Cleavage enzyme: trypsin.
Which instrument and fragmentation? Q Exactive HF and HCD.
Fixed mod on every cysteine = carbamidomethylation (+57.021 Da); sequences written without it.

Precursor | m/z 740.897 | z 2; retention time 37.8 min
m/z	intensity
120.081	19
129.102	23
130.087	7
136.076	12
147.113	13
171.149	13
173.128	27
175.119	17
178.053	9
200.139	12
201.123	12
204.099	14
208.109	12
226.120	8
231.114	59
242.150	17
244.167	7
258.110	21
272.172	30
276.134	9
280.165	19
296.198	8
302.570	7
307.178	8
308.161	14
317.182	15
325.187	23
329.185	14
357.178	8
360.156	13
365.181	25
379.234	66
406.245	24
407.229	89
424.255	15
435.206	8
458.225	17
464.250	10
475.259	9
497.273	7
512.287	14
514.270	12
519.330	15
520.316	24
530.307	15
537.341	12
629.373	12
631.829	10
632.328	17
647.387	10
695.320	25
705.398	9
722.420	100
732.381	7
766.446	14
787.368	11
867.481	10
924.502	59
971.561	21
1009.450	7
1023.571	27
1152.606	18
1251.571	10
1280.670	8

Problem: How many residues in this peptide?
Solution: Peptide length = 13 residues.

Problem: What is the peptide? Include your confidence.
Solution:
1. SLQEVGTHVQQVR 0.99

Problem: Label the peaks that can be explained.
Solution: [(924.502, "y8"), (1023.571, "y9"), (173.128, "a2"), (1152.606, "y10"), (175.119, "y1"), (458.225, "b4"), (632.328, "y11-17^2"), (530.307, "y4"), (329.185, "b3"), (512.287, "y9^2"), (201.123, "b2"), (629.373, "y5"), (867.481, "y7"), (631.829, "y11-18^2"), (357.178, "internal-QEV"), (1280.670, "y11"), (732.381, "prec-17^2")]

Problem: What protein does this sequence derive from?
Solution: Peptidase A1 domain-containing protein (GEV33_011095, A0A8J6HC79), residues 187 to 199; number of other genes with the same peptide: 1.

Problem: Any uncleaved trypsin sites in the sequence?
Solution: No site was missed.